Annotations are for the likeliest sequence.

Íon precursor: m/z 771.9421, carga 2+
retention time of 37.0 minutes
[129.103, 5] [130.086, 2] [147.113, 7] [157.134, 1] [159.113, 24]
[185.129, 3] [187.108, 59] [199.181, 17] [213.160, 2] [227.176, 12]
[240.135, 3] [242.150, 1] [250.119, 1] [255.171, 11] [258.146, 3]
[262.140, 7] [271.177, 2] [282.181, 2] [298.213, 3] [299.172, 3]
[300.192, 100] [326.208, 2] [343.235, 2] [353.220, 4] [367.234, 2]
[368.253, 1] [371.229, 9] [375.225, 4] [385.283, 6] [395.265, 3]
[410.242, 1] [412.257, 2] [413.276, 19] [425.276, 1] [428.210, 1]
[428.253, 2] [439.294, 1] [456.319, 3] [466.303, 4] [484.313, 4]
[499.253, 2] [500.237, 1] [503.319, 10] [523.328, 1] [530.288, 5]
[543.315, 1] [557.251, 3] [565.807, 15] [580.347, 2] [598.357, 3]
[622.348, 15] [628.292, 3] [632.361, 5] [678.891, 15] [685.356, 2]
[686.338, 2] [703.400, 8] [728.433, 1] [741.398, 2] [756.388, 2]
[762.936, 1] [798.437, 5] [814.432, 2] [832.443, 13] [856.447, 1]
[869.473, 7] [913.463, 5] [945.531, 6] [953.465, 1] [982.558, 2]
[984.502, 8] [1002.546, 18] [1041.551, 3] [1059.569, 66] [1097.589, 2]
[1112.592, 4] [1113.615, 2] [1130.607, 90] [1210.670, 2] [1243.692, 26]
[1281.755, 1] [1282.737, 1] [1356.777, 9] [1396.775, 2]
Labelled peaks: 129.103 (y1-18), 130.086 (y1-17), 147.113 (y1), 157.134 (IA-28 internal), 159.113 (a2), 185.129 (IA internal), 187.108 (b2), 199.181 (LI-28 internal), 213.160 (VL internal), 227.176 (LI internal), 240.135 (EK-18 internal), 242.150 (IAG internal), 258.146 (EK internal), 262.140 (y2), 282.181 (b3-18), 298.213 (LIA internal), 299.172 (IAGG internal), 300.192 (b3), 353.220 (EKL-18 internal), 371.229 (EKL internal), 375.225 (y3), 385.283 (a4), 395.265 (b4-18), 413.276 (b4), 456.319 (a5), 466.303 (b5-18), 484.313 (b5), 503.319 (y4), 523.328 (b6-18), 530.288 (y10^2+), 565.807 (y11^2+), 580.347 (b7-18), 598.357 (b7), 622.348 (y12^2+), 632.361 (y5), 678.891 (y13^2+), 703.400 (y6), 728.433 (y14^2+), 762.936 (prec-18^2+), 814.432 (y7-18), 832.443 (y7), 945.531 (y8), 1002.546 (y9), 1041.551 (y10-18), 1059.569 (y10), 1112.592 (y11-18), 1130.607 (y11), 1243.692 (y12), 1281.755 (b13), 1282.737 (b13 iso1), 1356.777 (y13), 1396.775 (b14)
Top hit: SVLIAGGIEAEKLDK - firm, 99%
Modified residues: none | Elemental formula: C68H119N17O23 | Theoretical neutral mass: 1541.8665 Da | From protein: DNA-directed RNA polymerase subunit beta (rpoB, Q7N9A4) | Protein positions: 977-991 | Organism: Photorhabdus laumondii | Precursor neutral mass: 1541.870 Da

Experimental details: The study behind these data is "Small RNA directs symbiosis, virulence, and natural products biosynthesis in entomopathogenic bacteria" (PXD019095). This sample is of Photorhabdus laumondii origin. For digestion, trypsin was used. Recorded on Q Exactive.